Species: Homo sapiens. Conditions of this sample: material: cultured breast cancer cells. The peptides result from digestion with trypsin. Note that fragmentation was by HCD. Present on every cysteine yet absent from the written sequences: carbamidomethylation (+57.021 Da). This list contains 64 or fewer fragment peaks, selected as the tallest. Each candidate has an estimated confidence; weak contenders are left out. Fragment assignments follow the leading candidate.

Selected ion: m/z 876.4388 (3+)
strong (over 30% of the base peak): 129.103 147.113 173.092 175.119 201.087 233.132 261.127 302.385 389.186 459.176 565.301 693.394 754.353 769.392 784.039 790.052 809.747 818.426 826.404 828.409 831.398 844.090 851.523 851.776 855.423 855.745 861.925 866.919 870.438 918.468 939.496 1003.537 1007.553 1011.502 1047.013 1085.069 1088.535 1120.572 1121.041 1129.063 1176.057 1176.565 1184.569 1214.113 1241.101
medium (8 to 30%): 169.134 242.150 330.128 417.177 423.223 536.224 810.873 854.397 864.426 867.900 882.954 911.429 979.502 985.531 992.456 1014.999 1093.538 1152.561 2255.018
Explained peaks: y1 +K = 147.11; y3 +FE = 423.22; y5 +AA = 565.30; y6 +K = 693.39; y9 +SNL = 1007.55; y14^2+ = 818.43; y15^2+ +E = 882.95; y16^2+ +L = 939.50; y17^2+ +K = 1003.54; y18^2+ +Y = 1085.07; y20^2+ +EE = 1214.11; y20^3+ = 809.75; b2 +AE = 201.09; b3 +E = 330.13; b4 +E = 459.18; b8 = 992.46; b9 +K = 1120.57; b12^2+ +EEE = 754.35; b13^2+ +I = 810.87; b14^2+ +S = 854.40; b15^2+ +N = 911.43; b20^2+ = 1176.57; b21^2+ +E = 1241.10; y1-18 = 129.10; a2 = 173.09; precursor-18^3+ = 870.44
Candidate: AEEEYKLEKEEEISNLKAAFEK
Confidence in the match: 0.99
Also possible: -
Bond coverage: 17 of 21
Organism: Homo sapiens
Observed mass: 2626.295 Da
Residues whose order the peaks leave open: A1-E2